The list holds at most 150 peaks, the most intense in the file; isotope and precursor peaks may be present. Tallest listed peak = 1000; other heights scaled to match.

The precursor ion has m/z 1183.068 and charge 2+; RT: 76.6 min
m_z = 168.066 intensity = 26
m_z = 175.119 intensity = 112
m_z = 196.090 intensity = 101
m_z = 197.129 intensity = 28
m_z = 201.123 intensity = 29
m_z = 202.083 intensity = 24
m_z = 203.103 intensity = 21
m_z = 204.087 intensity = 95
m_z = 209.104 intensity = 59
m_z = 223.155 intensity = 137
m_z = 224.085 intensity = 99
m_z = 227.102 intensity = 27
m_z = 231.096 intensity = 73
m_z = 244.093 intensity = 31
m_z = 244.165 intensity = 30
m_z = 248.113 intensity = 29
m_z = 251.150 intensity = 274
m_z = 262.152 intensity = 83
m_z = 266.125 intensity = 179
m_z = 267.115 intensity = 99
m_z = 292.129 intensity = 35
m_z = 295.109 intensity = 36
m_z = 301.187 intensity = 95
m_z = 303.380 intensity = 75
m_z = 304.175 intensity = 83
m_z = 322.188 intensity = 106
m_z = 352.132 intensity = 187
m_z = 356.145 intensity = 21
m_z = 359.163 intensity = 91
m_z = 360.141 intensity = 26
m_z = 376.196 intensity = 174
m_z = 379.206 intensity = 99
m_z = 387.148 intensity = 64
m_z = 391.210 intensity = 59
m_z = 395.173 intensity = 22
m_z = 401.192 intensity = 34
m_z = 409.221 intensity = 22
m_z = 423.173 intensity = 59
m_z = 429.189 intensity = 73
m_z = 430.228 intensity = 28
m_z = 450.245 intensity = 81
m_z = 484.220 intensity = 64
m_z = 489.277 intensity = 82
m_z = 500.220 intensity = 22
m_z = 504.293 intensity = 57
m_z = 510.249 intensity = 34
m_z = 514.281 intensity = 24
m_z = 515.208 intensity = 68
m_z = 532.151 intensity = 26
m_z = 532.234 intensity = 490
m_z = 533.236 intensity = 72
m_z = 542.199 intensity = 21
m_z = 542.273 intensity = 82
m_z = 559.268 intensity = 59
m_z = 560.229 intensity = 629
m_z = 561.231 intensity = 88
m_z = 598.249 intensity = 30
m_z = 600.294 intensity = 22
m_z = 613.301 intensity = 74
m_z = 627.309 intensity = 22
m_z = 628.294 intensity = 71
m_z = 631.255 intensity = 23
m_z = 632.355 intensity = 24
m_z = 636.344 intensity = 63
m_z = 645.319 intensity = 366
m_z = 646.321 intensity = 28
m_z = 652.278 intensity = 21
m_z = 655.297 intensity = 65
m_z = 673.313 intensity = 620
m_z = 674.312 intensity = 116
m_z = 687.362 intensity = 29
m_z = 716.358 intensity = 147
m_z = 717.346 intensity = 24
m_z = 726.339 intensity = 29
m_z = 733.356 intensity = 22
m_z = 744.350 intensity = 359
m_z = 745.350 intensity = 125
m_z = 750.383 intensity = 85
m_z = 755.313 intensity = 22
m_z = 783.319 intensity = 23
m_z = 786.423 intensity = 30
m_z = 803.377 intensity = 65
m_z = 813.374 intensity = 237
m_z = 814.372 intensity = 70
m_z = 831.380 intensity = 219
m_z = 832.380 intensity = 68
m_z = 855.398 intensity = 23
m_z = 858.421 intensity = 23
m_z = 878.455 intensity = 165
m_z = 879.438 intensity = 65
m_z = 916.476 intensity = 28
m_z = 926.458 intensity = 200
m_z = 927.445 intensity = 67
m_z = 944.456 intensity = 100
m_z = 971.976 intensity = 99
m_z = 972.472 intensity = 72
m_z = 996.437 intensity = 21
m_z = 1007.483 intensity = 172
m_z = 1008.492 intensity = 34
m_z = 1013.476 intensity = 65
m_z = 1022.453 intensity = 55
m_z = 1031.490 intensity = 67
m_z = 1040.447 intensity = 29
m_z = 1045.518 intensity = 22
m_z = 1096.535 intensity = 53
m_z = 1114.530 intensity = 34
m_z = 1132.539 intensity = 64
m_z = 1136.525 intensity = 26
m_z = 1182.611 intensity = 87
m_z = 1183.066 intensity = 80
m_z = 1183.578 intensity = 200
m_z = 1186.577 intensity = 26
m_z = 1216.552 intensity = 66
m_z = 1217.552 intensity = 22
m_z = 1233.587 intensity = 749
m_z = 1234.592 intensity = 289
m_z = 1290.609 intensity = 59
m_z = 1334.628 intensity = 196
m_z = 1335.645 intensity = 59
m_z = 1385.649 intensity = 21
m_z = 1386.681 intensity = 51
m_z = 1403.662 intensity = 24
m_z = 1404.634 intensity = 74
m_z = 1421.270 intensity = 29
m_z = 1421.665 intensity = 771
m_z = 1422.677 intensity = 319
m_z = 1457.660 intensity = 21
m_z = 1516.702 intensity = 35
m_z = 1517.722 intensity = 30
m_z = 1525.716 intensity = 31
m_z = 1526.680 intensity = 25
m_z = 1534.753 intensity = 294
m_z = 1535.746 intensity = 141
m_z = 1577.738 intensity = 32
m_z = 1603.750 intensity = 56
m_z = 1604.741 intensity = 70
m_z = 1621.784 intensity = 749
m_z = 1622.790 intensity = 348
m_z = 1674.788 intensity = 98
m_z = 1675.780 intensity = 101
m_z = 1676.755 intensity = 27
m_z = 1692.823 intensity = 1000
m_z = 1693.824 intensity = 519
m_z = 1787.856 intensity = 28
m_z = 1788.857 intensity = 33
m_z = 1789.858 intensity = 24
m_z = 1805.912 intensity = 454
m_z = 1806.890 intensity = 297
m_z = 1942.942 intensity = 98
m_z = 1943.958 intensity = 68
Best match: MYGAHLASISTPEEQNFINSR [secure, 99%]
Mods: none; Theoretical neutral mass: 2364.1168 Da; Bond coverage: 19 of 20; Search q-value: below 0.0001; Organism: Felis catus; Neutral mass: 2364.121 Da; Stretches of unproven order: M1-Y2
Ion assignments:
175.119: y1
262.152: y2
376.196: y3
489.277: y4
636.344: y5
750.383: y6
878.455: y7
1007.483: y8
1136.525: y9
1233.587: y10
1334.628: y11
1421.665: y12
1534.753: y13
1621.784: y14
1692.823: y15
1805.912: y16
1942.942: y17
971.976: y17(2+)
295.109: b2
352.132: b3
423.173: b4
560.229: b5
673.313: b6
744.350: b7
831.380: b8
944.456: b9
1031.490: b10
1132.539: b11
359.163: y3-NH3
733.356: y6-NH3
1216.552: y10-NH3
1403.662: y12-H2O
1404.634: y12-NH3
1603.750: y14-H2O
1604.741: y14-NH3
1674.788: y15-H2O
1787.856: y16-H2O
655.297: b6-H2O
726.339: b7-H2O
813.374: b8-H2O
926.458: b9-H2O
1013.476: b10-H2O
1114.530: b11-H2O
267.115: a2
395.173: a4
532.234: a5
645.319: a6
716.358: a7
916.476: a9
1183.066: p(2+)
201.123: internal SI
202.083: internal NS
209.104: internal AH
223.155: internal HL-CO
227.102: internal PE
251.150: internal HL
266.125: internal GAH
292.129: internal YGA
322.188: internal AHL
356.145: internal PEE
379.206: internal GAHL
387.148: internal EEQ
409.221: internal HLAS
429.189: internal YGAH
598.249: internal PEEQN
533.236: a5+i
561.231: b5+i
646.321: a6+i
674.312: b6+i
745.350: b7+i
814.372: b8-H2O+i
832.380: b8+i
972.472: y17(2+)+i
1008.492: y8+i
1183.578: p(2+)+i
1217.552: y10-NH3+i
1234.592: y10+i
1422.677: y12+i
1535.746: y13+i
1622.790: y14+i
1675.780: y15-H2O+i
1693.824: y15+i
1788.857: y16-H2O+i
1789.858: y16-H2O+2i
1943.958: y17+i

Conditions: The sample derives from Felis catus. Sample details: material: brain tissue; health: healthy. For digestion, trypsin was used. MS2 spectra: HCD, acquired on Q Exactive HF.